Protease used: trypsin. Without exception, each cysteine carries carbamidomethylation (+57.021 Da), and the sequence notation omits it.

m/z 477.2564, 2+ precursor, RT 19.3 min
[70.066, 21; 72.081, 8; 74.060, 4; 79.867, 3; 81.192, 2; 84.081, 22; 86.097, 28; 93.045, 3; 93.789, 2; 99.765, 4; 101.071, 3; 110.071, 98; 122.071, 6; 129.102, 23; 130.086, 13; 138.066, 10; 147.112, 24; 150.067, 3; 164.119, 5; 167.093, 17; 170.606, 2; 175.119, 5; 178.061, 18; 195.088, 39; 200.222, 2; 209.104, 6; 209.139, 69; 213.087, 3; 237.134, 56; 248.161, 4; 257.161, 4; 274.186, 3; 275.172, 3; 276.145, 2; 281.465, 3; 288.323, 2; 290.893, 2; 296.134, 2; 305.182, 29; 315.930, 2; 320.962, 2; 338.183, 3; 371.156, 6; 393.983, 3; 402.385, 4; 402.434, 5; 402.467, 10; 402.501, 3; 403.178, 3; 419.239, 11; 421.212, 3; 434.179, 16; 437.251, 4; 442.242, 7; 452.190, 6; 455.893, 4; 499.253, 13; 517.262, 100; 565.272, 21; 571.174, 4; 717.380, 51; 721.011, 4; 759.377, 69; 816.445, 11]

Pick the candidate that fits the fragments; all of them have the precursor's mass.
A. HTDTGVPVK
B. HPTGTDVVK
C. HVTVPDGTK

The answer is C. b and y ion matches: 2 for A, 2 for B and 9 for C.

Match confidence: secure
Peak assignments: 147.112: y_1; 248.161: y_2; 305.182: y_3; 517.262: y_5; 717.380: y_7; 816.445: y_8; 237.134: b_2; 338.183: b_3; 437.251: b_4; 129.102: y_1-H2O; 130.086: y_1-NH3; 403.178: y_4-NH3; 499.253: y_5-H2O; 419.239: b_4-H2O; 209.139: a_2; 213.087: int. PD; 371.156: int. PDGT; 70.066: Imm-P; 72.081: Imm-V; 74.060: Imm-T; 84.081: Imm-K-NH3; 110.071: Imm-H